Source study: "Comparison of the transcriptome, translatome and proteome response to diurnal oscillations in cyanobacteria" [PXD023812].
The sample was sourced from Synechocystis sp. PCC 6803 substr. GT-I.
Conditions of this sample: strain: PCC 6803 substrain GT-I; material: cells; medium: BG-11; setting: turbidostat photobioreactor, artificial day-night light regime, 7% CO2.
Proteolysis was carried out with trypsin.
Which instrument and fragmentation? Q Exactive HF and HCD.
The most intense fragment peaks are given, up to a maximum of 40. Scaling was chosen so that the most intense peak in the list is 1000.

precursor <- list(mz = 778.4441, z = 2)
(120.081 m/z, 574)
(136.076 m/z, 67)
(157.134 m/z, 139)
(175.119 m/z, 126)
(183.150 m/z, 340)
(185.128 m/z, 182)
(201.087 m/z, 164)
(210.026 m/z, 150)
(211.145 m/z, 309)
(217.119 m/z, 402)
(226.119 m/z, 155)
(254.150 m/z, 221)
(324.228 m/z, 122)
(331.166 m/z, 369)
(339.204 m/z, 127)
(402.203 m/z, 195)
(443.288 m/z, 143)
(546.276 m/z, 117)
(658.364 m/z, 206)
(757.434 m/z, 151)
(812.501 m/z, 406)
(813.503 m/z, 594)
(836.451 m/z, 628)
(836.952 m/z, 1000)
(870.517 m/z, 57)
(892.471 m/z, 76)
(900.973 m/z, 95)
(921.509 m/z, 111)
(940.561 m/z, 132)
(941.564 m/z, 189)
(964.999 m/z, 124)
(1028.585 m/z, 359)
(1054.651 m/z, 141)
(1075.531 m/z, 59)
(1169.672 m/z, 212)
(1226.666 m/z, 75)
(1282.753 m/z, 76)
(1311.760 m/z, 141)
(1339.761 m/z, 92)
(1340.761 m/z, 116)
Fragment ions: 1028.585: y11, 658.364: y7, 185.128: b2, 757.434: y8, 157.134: a2, 175.119: y1, 870.517: y9
Putative peptide: LAETLGTLVGQLAGGR - 90%
Modifications: none
Calculated monoisotopic mass: 1554.8730 Da
Precursor error: +0.4 ppm
Bonds covered: 6 of 15
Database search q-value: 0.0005
Protein: D-3-phosphoglycerate dehydrogenase (serA, P73821)
Species: Synechocystis sp.
Neutral mass: 1554.874 Da